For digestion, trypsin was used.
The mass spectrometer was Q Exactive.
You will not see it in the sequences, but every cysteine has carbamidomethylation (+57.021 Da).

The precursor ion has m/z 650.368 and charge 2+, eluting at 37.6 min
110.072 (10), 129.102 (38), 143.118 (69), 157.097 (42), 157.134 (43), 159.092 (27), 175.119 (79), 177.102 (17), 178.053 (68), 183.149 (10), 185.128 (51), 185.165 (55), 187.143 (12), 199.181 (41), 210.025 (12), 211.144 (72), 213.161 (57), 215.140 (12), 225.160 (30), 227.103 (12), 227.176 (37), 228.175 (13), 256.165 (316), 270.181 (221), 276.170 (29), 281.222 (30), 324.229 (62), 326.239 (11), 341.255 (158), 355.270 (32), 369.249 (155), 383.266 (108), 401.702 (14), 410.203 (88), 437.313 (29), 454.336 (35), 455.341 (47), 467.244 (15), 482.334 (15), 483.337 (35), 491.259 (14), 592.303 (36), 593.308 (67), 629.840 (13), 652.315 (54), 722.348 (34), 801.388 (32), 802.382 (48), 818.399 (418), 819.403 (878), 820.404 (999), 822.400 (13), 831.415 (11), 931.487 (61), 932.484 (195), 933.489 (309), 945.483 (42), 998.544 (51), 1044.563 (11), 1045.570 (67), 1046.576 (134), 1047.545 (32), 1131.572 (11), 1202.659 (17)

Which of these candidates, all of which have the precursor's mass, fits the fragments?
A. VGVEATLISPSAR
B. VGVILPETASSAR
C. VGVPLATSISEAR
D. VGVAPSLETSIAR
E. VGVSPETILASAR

B, sequence VGVILPETASSAR. b and y ions with a match: 4 for A, 10 for B, 4 for C, 4 for D and 4 for E.

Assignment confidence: 99%
Annotation:
- 175.119: y_1
- 491.259: y_5
- 592.303: y_6
- 818.399: y_8
- 931.487: y_9
- 1044.563: y_10
- 157.097: b_2
- 256.165: b_3
- 369.249: b_4
- 482.334: b_5
- 129.102: a_2
- 341.255: a_4
- 454.336: a_5
- 270.181: internal GVI
- 324.229: internal ILP
- 383.266: internal GVIL